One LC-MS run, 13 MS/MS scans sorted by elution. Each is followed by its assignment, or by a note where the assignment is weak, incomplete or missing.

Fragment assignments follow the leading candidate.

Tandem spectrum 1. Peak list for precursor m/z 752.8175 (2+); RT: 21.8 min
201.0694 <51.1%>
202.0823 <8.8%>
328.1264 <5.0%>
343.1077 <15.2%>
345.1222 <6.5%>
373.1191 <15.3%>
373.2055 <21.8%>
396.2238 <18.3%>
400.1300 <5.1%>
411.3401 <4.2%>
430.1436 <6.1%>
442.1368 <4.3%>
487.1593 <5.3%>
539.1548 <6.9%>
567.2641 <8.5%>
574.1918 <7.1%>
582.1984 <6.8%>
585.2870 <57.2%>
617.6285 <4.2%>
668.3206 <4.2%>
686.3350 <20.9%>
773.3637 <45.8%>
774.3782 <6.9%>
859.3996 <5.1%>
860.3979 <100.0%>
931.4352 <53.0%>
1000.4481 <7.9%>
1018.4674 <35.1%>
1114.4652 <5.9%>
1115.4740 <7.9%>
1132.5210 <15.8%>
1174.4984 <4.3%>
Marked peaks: 860.3979 is y8; 585.2870 is y5; 931.4352 is y9; 773.3637 is y7; 1018.4674 is y10; 373.2055 is y3; 686.3350 is y6; 373.1191 is b3; 343.1077 is internal C[+125.0477]N; 202.0823 is internal NS; 1000.4481 is y10-18; 1115.4740 is y11-17; 574.1918 is b5; 345.1222 is a3; 487.1593 is b4; 400.1300 is internal GC[+125.0477]N; 668.3206 is y6-18
Putative peptide: SGC[+125.0477]NSASSTPDSTR[+10.0083] [probable]
Neutral mass: 1503.620 Da

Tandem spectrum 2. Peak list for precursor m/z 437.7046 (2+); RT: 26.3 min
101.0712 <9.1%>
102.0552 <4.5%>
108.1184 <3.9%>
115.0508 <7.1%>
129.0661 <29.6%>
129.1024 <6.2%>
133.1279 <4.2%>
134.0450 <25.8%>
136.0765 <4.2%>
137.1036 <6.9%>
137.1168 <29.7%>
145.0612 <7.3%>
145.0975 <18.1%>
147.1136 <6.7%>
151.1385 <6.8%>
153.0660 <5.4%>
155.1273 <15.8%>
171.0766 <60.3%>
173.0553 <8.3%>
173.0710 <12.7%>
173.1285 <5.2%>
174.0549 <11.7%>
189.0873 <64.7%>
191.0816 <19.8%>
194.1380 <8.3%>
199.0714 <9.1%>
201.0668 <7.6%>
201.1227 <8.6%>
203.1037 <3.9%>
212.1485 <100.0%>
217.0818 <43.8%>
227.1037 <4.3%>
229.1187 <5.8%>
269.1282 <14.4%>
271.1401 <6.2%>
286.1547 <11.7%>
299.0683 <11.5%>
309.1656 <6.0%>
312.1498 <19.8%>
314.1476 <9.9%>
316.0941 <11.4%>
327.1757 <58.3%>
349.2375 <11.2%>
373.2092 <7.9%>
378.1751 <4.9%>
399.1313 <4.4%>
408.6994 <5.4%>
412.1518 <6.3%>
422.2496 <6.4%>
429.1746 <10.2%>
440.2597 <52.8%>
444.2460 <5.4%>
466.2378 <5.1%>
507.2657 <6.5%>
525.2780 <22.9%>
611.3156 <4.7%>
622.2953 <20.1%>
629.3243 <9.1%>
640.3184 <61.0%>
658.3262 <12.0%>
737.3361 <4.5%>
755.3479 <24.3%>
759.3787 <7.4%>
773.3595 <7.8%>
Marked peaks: 189.0873 is a2; 640.3184 is y5-18; 217.0818 is b2; 658.3262 is y5; 101.0712 is imm. Q; 199.0714 is b2-18; 759.3787 is y6; 151.1385 is y1; 133.1279 is y1-18
Putative peptide: DTMQM[+15.9949]TK[+4.0251] [likely]; or DTM[+15.9949]QMTK[+4.0251] [unlikely]
Neutral mass: 873.395 Da

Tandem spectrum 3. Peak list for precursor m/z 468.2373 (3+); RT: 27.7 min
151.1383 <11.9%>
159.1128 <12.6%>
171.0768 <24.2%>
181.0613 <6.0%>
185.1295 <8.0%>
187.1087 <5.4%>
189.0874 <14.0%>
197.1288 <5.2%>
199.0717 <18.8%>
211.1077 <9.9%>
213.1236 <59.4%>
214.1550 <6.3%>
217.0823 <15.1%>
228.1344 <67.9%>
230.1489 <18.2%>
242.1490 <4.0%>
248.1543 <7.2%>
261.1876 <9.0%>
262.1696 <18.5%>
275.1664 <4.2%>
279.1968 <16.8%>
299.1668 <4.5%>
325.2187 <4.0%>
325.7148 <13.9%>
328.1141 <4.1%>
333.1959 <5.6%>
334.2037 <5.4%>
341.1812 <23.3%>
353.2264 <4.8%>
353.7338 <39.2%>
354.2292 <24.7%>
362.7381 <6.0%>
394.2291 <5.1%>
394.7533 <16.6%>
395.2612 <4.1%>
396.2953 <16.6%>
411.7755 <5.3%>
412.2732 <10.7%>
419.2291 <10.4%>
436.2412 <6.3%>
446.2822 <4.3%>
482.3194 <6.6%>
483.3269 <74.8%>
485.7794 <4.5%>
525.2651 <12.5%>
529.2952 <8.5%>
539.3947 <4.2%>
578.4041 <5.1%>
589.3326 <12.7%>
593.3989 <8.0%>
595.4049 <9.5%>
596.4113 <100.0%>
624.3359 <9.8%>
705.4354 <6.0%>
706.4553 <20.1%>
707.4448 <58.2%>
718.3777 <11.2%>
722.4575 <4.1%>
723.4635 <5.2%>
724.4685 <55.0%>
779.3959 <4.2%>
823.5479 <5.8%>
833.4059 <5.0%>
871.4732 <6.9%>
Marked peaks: 199.0717 is b2-18; 262.1696 is y2-17; 279.1968 is y2; 217.0823 is b2; 189.0874 is a2; 525.2651 is y4; 151.1383 is y1; 624.3359 is y5; 261.1876 is y2-18; 529.2952 is y9^2; 871.4732 is y7; 436.2412 is y7^2; 394.2291 is y3; 485.7794 is y8^2; 328.1141 is b3-18
Putative peptide: ESESVDK[+4.0251]VMDQK[+4.0251] [confident]
Modifications: a SILAC label on K7 and a SILAC label on K12 | Neutral mass: 1401.690 Da

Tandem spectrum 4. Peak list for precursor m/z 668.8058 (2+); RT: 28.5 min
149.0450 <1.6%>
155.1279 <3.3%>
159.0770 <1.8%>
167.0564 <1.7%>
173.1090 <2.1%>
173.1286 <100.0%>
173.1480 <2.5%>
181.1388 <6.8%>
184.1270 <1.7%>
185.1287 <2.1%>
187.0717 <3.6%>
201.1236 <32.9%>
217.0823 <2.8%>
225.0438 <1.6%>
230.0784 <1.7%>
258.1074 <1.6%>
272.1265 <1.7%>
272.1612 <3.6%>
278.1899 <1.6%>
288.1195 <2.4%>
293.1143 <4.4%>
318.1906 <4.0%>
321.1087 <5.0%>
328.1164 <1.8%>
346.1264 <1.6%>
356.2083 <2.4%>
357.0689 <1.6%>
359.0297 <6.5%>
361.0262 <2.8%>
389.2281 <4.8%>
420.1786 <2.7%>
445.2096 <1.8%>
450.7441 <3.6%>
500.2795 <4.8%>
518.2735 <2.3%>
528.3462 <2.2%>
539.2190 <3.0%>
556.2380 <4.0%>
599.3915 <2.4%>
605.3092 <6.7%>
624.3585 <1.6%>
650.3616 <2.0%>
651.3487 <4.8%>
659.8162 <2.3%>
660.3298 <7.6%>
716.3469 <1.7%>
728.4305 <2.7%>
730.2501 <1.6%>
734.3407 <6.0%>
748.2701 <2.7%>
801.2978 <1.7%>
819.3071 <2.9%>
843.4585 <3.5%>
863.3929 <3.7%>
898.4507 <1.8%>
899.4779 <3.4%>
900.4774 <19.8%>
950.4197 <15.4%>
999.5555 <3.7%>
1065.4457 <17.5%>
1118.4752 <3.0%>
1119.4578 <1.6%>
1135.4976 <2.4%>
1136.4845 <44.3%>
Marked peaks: 173.1286 is a2; 1136.4845 is y10; 201.1236 is b2; 1065.4457 is y9; 950.4197 is y8; 605.3092 is y5; 734.3407 is y6; 389.2281 is y3; 318.1906 is y2; 863.3929 is y7; 272.1612 is b3; 187.0717 is internal AD; 155.1279 is y1; 1118.4752 is y10-18; 217.0823 is internal SE; 288.1195 is internal SEA; 518.2735 is y4; 185.1287 is internal IA; 328.1164 is internal SEE-18; 159.0770 is internal AD-28; 346.1264 is internal SEE; 1119.4578 is y10-17
Putative peptide: SIADSEESEAYK[+8.0142] [confident]
Modifications: a heavy SILAC label on K12 | Neutral mass: 1335.597 Da

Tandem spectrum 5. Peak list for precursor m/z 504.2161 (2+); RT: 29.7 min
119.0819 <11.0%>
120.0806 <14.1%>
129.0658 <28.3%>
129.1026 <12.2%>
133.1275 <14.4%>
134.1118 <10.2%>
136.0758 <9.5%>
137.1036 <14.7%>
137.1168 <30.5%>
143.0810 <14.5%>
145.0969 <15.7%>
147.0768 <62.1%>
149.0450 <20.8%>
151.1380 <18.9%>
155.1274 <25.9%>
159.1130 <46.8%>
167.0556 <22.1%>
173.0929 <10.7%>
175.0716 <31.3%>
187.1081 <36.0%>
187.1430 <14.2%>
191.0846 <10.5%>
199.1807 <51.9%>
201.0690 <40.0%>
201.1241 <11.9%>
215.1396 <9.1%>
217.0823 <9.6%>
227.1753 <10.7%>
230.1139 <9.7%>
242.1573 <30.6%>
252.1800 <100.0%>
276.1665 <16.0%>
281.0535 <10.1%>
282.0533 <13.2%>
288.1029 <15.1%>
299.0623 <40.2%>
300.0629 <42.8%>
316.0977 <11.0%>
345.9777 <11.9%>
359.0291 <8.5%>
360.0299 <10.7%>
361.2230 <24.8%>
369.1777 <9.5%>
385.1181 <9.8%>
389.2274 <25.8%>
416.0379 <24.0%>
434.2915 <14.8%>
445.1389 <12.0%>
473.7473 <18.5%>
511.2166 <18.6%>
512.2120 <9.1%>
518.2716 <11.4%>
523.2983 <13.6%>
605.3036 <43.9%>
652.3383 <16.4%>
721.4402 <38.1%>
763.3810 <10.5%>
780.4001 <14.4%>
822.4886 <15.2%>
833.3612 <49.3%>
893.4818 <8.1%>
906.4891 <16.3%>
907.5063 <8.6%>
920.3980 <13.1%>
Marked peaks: 147.0768 is a2; 833.3612 is y6; 605.3036 is y5; 175.0716 is b2; 242.1573 is y2; 137.1168 is y1-18; 155.1274 is y1; 389.2274 is y3; 120.0806 is imm. F; 920.3980 is y7; 445.1389 is internal C[+125.0477]SE; 518.2716 is y4; 385.1181 is b3-18
Putative peptide: SSC[+125.0477]SEFSK[+8.0142] [probable]
Neutral mass: 1006.418 Da

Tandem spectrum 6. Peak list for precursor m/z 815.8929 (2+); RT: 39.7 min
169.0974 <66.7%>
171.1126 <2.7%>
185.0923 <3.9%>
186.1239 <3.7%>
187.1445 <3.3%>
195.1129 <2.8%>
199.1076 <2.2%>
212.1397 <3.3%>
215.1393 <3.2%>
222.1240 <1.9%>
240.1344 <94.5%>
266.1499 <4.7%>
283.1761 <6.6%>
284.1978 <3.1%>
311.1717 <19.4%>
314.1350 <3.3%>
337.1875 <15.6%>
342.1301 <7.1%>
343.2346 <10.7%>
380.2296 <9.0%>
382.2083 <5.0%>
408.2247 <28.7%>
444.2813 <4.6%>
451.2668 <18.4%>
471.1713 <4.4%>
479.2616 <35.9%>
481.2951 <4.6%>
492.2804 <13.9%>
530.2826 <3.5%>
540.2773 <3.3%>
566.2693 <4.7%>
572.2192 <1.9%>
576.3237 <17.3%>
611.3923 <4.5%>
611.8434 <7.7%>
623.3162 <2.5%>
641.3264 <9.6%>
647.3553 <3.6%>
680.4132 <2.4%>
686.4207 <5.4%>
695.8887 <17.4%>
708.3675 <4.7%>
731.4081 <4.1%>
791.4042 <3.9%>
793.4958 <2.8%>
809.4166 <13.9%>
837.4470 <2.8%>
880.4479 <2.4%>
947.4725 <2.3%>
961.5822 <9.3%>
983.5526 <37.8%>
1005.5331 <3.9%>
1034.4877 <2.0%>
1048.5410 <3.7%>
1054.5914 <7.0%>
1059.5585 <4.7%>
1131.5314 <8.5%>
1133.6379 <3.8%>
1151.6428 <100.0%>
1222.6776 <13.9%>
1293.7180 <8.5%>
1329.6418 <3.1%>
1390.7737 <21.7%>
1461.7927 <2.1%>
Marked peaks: none
Putative peptide: unidentified
Neutral mass: 1629.771 Da

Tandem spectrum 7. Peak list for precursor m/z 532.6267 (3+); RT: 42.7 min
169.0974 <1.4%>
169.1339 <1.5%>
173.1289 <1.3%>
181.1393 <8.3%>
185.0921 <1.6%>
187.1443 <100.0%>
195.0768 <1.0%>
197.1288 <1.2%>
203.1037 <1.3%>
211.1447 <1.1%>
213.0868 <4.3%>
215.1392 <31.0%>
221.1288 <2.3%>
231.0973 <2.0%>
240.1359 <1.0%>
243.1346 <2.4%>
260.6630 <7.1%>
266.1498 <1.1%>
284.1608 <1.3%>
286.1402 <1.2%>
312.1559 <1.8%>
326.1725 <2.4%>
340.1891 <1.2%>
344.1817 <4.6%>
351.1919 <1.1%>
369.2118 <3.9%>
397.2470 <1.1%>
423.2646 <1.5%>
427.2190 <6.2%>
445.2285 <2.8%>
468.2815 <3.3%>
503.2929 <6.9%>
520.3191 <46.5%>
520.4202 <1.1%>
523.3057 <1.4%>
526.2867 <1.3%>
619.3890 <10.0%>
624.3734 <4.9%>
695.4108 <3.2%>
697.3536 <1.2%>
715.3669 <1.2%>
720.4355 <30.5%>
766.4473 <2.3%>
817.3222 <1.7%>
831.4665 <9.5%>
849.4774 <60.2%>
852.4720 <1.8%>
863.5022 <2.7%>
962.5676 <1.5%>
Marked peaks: 624.3734 is y6; 369.2118 is y3; 468.2815 is y4; 695.4108 is y7; 863.5022 is y9; 766.4473 is y8; 185.0921 is b2-18; 203.1037 is b2; 715.3669 is b8-18; 286.1402 is b3-18
Putative peptide: TTTLSGTAPAAGVVPSR[+10.0083] [probable]
Modifications: a heavy SILAC label on R17 | Neutral mass: 1594.858 Da

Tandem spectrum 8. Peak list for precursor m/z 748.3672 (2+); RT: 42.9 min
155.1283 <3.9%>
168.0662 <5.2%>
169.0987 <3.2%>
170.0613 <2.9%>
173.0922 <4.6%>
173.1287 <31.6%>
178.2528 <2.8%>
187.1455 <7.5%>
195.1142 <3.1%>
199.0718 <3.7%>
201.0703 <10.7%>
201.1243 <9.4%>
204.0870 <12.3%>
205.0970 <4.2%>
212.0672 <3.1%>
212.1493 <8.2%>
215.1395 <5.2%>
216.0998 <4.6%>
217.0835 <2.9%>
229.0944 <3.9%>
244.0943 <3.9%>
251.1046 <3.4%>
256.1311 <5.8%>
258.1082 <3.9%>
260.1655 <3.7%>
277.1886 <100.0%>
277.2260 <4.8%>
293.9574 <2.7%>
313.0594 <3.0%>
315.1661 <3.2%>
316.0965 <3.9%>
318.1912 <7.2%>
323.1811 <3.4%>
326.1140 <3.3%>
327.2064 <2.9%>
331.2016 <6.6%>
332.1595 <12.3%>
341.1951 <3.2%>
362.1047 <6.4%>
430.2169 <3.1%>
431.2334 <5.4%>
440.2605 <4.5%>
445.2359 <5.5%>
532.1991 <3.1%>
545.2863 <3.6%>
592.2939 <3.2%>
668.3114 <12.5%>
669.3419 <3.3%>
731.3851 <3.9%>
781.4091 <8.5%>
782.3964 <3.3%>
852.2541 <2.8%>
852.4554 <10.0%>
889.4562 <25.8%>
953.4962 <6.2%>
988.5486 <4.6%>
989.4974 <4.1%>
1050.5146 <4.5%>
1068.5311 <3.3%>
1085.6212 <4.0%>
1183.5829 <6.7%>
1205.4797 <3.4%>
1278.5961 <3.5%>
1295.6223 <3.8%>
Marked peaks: 173.1287 is a2; 668.3114 is y5; 852.4554 is y7; 201.1243 is b2; 781.4091 is y6; 212.1493 is y2; 953.4962 is y8; 440.2605 is y4; 1050.5146 is y9-17; 155.1283 is y1; 1295.6223 is y11; 1278.5961 is y11-17; 323.1811 is y3-18; 341.1951 is y3; 315.1661 is b3
Putative peptide: SINNNTAIC[+125.0477]VEGK[+8.0142] [probable]
Neutral mass: 1494.720 Da

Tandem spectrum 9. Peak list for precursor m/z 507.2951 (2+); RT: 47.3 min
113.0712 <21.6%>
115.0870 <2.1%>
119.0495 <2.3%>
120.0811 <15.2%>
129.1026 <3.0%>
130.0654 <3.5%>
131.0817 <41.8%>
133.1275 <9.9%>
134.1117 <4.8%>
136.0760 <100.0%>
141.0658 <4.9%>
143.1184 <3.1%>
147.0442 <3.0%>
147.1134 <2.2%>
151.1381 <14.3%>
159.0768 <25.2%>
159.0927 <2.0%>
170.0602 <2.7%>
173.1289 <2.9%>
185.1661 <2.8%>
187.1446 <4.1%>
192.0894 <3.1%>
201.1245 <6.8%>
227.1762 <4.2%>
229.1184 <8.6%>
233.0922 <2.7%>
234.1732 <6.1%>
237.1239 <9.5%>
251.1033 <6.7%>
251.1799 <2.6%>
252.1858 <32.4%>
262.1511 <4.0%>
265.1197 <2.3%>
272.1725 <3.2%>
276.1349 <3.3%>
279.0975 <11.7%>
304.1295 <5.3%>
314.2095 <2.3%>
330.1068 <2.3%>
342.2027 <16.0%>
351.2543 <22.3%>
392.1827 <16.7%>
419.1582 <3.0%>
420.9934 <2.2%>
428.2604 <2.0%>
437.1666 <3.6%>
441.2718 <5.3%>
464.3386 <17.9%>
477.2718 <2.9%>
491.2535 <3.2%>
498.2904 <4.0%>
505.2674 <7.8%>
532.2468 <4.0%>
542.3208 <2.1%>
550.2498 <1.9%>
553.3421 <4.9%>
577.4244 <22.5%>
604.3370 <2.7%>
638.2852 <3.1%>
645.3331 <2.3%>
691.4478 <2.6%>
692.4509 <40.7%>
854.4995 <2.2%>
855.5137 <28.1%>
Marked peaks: 136.0760 is imm. Y; 131.0817 is a2; 692.4509 is y6; 252.1858 is y2; 855.5137 is y7; 159.0768 is b2; 577.4244 is y5; 351.2543 is y3; 464.3386 is y4; 392.1827 is internal YDI; 342.2027 is internal DIL; 151.1381 is y1; 279.0975 is internal YD; 133.1275 is y1-18; 237.1239 is internal TY-28; 229.1184 is internal DI; 505.2674 is internal YDIL; 201.1245 is internal VT; 251.1033 is internal YD-28; 234.1732 is y2-18; 304.1295 is b3-18; 441.2718 is internal DILV; 141.0658 is b2-18; 134.1117 is y1-17; 227.1762 is internal IL; 498.2904 is precursor-18^2; 437.1666 is b4; 419.1582 is b4-18; 173.1289 is internal VT-28; 265.1197 is internal TY; 314.2095 is internal LVT; 428.2604 is y7^2; 550.2498 is b5
Putative peptide: GTYDILVTK[+4.0251] [confident]
Modifications: a SILAC label on K9 | Neutral mass: 1012.576 Da

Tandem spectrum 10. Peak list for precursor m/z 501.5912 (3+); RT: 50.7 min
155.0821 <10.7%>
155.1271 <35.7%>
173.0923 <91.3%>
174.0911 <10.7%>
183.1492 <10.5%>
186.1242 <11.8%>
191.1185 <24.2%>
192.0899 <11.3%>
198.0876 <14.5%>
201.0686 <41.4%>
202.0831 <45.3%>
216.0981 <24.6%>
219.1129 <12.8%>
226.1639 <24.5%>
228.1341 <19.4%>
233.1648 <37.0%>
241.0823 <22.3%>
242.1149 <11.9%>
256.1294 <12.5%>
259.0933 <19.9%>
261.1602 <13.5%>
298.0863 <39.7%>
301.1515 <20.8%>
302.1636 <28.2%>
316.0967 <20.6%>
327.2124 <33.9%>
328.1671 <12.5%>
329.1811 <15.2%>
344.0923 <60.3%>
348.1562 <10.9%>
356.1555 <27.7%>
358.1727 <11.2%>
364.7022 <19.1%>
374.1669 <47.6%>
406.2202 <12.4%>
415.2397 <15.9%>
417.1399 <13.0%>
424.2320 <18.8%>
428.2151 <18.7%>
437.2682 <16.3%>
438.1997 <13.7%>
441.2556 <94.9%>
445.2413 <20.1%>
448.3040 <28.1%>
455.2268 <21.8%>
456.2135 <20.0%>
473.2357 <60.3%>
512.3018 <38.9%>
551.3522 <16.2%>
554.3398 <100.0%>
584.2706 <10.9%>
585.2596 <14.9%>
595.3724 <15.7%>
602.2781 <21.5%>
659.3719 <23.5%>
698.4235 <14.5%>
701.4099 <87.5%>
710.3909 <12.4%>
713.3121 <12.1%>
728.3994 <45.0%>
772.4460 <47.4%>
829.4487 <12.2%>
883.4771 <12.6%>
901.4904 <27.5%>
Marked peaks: 554.3398 is y5; 441.2556 is y4; 173.0923 is b2; 701.4099 is y6; 473.2357 is b5; 374.1669 is b4; 772.4460 is y7; 202.0831 is internal SN; 233.1648 is internal FI-28; 155.1271 is y1; 327.2124 is y3; 356.1555 is b4-18; 901.4904 is y8; 216.0981 is internal NT; 226.1639 is y2; 191.1185 is internal AF-28; 241.0823 is internal EE-18; 455.2268 is b5-18; 602.2781 is b6; 301.1515 is internal SNV; 445.2413 is a5; 456.2135 is b5-17; 259.0933 is internal EE; 228.1341 is internal IN; 424.2320 is y4-17; 329.1811 is internal INT; 198.0876 is internal NT-18; 261.1602 is internal FI; 219.1129 is internal AF; 883.4771 is y8-18; 713.3121 is b7-18; 242.1149 is b3-18; 348.1562 is internal EAF; 584.2706 is b6-18; 155.0821 is b2-18
Putative peptide: TASNVEEAFINTAK[+8.0142] [confident]
Modifications: a heavy SILAC label on K14 | Neutral mass: 1501.752 Da

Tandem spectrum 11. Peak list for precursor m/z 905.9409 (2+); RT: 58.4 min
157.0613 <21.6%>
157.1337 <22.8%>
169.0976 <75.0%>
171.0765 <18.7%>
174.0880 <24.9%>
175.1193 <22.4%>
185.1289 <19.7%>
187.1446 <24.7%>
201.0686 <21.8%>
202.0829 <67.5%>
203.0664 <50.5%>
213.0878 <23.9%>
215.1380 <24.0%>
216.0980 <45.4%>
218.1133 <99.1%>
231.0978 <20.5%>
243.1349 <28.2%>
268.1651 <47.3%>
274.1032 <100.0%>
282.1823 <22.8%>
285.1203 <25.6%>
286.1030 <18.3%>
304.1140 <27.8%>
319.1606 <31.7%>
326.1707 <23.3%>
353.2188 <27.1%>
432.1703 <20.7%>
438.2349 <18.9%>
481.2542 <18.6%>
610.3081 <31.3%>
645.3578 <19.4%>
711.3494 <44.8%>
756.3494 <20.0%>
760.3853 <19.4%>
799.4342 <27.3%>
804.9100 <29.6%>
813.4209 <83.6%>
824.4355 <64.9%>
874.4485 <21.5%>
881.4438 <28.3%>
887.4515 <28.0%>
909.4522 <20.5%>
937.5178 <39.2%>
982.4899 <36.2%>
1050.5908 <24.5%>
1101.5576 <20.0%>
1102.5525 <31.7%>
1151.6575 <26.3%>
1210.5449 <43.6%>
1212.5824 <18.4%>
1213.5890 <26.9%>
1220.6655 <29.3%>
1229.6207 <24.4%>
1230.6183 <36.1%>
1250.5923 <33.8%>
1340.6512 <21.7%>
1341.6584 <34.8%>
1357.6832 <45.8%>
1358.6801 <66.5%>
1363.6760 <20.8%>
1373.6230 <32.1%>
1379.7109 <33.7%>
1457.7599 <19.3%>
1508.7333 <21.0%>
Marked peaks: 274.1032 is internal DSA; 202.0829 is b2; 824.4355 is y8; 711.3494 is y7; 937.5178 is y9; 1379.7109 is y12; 610.3081 is y6; 1151.6575 is y11; 285.1203 is b3-18; 174.0880 is a2; 1050.5908 is y10; 1508.7333 is y13; 432.1703 is b4; 481.2542 is y5; 286.1030 is b3-17
Putative peptide: NSTEC[+125.0477]TLILTEGDSAK[+4.0251] [probable]
Neutral mass: 1809.867 Da

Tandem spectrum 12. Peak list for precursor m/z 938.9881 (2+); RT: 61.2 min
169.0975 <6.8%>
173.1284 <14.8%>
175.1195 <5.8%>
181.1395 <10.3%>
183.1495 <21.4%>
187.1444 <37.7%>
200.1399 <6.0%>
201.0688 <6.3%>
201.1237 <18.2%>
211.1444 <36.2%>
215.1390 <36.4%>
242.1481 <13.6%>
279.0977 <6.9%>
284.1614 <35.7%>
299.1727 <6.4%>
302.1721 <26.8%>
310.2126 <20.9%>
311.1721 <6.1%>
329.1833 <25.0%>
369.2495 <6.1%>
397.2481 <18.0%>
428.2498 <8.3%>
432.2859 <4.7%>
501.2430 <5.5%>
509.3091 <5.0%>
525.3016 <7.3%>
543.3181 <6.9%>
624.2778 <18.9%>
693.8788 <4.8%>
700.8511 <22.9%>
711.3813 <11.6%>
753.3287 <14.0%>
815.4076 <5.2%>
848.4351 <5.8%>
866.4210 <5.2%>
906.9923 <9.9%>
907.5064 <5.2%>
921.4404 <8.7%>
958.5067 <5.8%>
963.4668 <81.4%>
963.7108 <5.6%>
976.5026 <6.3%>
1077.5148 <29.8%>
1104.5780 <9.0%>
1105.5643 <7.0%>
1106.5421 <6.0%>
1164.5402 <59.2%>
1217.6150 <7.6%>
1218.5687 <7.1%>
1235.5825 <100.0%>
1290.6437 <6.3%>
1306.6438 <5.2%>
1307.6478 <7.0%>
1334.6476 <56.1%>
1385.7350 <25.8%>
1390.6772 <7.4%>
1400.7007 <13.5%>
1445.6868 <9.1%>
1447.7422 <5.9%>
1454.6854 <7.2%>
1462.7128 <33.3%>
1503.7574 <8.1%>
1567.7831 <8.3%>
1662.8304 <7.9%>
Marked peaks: 1235.5825 is y10; 963.4668 is y7; 1164.5402 is y9; 1334.6476 is y11; 187.1444 is a2; 215.1390 is b2; 211.1444 is internal PI; 284.1614 is b3-18; 1462.7128 is y12; 1077.5148 is y8; 302.1721 is b3; 329.1833 is internal SLQ; 183.1495 is internal PI-28; 624.2778 is y4; 201.1237 is internal LS; 397.2481 is b4-18; 173.1284 is internal LS-28; 753.3287 is y5; 181.1395 is y1; 1445.6868 is y12-17; 428.2498 is internal SLQV; 1662.8304 is y14; 525.3016 is b5-18; 1218.5687 is y10-17; 543.3181 is b5; 299.1727 is internal QVA; 311.1721 is internal SLQ-18; 866.4210 is y6
Putative peptide: TLSLQVASNPIEC[+125.0477]SQR[+6.0201] [probable]
Neutral mass: 1875.962 Da

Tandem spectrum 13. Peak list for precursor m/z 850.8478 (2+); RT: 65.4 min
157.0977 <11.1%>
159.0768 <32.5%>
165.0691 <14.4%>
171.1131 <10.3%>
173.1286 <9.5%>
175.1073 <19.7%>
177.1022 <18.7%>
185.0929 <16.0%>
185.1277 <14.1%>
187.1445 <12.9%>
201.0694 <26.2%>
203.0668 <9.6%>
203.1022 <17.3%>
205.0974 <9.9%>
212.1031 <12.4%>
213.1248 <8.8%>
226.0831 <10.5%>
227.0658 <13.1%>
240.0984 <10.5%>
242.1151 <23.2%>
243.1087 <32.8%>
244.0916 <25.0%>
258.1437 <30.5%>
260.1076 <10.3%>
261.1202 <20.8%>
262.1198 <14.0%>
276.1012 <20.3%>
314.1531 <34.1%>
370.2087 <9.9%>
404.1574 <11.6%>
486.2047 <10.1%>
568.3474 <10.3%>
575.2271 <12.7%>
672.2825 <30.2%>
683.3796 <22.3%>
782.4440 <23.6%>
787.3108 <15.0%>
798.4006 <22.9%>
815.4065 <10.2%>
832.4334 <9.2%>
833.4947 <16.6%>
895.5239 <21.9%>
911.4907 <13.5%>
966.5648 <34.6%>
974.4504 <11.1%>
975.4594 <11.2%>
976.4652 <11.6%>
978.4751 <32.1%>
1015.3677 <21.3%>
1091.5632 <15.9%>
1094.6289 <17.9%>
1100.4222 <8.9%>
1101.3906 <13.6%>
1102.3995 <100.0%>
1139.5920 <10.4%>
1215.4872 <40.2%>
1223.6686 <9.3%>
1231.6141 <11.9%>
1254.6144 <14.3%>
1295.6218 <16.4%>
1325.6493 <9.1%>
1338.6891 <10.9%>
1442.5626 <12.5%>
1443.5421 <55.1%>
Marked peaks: 1102.3995 is y8; 1443.5421 is y10; 1215.4872 is y9; 159.0768 is b2; 258.1437 is b3; 672.2825 is y5; 244.0916 is internal DAG; 1015.3677 is y7; 787.3108 is y6; 185.1277 is y1; 260.1076 is internal AGM; 486.2047 is b4
Putative peptide: TGVC[+125.0477]ISC[+125.0477]DAGMC[+125.0477]R[+10.0083] [probable]
Neutral mass: 1699.681 Da

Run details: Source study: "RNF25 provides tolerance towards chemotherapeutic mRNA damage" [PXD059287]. Species sampled: Homo sapiens. Conditions of this sample: strain: HAP1; material: cells; dose: 5 µM; time: 4 hours; extract: diGly (ubiquitin remnant) peptide enrichment. The digesting enzyme was trypsin. Mass spectrometer: Q Exactive Plus. Fragmentation method: HCD.